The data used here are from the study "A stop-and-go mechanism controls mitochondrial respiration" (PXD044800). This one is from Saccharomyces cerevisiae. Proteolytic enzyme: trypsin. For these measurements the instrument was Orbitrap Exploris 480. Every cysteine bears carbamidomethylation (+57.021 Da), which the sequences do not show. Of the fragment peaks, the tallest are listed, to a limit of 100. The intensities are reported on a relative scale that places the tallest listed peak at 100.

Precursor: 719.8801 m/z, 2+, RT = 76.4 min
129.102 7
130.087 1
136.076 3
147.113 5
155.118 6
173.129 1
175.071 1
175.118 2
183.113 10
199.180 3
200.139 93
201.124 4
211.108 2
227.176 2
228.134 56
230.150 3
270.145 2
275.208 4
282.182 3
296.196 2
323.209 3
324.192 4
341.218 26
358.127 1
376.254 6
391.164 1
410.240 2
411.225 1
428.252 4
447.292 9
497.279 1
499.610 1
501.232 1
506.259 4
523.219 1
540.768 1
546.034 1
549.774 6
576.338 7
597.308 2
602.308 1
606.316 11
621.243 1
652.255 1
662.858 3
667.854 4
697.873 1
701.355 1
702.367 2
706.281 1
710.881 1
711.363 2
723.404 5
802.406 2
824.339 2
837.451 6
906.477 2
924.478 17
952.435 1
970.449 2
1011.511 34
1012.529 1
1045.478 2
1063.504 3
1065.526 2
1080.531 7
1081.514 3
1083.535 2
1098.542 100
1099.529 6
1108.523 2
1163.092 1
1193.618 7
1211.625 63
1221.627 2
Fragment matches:
y1 +K 147.113
y2 +K 275.208
y3 +T 376.254
y4 +A 447.292
y5 +E 576.338
y6 +F 723.404
y7 +N 837.451
y8 +S 924.478
y9 +S 1011.511
y9(2+) 506.259
y10 +S 1098.542
y10(2+) 549.774
y11 +L 1211.625
y11(2+) 606.316
y12(2+) +L 662.858
b2 +NL 228.134
b3 +L 341.218
b4 +S 428.252
b6 +SS 602.308
b10 1063.504
y1-18 129.102
y1-17 130.087
y10-18 1080.531
y10-17 1081.514
y10-18(2+) 540.768
y11-18 1193.618
y11-18(2+) 597.308
b2-17 211.108
b3-18 323.209
b3-17 324.192
b4-18 410.240
b4-17 411.225
a2 200.139
parent-18(2+) 710.881
parent-17(2+) 711.363
internal-LS-28 173.129
internal-SS 175.071
internal-LS-18 183.113
internal-LL-28 199.180
internal-LS 201.124
internal-LL 227.176
internal-TK 230.150
Peptide candidates: {"NLLSSSNFEATKK": "high"}
Mods: none
Molecular formula: C62H103N17O22
Mass error: -0.5 ppm
Intensity explained: 89%
Backbone bonds with an ion: 12 of 12
From protein: Cytochrome b-c1 complex subunit 1, mitochondrial (COR1, P07256)
Position in protein: 130-142
Taxon: Saccharomyces cerevisiae
Measured neutral mass: 1437.746 Da
Order not fixed by the main ion series: none